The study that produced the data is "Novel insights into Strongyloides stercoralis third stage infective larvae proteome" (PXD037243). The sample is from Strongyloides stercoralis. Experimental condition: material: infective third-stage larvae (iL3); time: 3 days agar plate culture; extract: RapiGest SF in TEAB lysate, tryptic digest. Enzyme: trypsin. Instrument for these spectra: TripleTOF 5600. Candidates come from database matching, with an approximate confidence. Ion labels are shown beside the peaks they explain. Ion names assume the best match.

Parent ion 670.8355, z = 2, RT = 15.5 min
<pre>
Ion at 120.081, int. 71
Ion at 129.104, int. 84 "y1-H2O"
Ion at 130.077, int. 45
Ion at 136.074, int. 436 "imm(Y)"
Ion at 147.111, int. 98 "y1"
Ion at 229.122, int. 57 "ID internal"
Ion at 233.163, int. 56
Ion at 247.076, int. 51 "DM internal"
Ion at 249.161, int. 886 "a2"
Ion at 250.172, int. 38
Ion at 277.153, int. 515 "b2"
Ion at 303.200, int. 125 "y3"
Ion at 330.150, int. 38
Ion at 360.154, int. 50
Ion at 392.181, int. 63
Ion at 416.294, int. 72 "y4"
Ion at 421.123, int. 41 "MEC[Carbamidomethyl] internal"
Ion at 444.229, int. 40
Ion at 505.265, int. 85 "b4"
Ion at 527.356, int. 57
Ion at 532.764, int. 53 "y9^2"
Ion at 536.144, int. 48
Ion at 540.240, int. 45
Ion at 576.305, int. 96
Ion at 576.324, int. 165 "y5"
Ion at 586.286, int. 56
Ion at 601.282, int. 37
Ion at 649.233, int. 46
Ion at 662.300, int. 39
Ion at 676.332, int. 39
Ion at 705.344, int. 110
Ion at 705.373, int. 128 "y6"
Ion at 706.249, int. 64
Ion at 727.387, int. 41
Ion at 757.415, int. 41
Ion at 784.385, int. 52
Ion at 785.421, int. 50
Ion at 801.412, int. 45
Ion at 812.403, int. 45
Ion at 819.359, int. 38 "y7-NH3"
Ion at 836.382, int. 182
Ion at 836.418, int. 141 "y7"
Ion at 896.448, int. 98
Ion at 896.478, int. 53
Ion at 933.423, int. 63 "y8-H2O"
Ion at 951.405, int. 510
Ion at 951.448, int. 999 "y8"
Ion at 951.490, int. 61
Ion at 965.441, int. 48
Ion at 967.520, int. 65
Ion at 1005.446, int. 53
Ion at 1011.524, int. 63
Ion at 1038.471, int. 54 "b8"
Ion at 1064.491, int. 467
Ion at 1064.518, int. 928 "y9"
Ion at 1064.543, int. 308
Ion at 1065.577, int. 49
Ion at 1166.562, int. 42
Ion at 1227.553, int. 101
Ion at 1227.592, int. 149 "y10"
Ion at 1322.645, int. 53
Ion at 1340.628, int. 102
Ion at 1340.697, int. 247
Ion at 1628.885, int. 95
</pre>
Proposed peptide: LYIDMEC[Carbamidomethyl]LGVK
Posterior probability: 0.99
Alternatives: none in contention
PTMs: carbamidomethylation on C7 | Precursor mass error: +3.6 ppm | Backbone bonds with an ion: 9 of 10 | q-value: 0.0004 | Observed mass: 1339.656 Da | Residues whose order the peaks leave open: G9-V10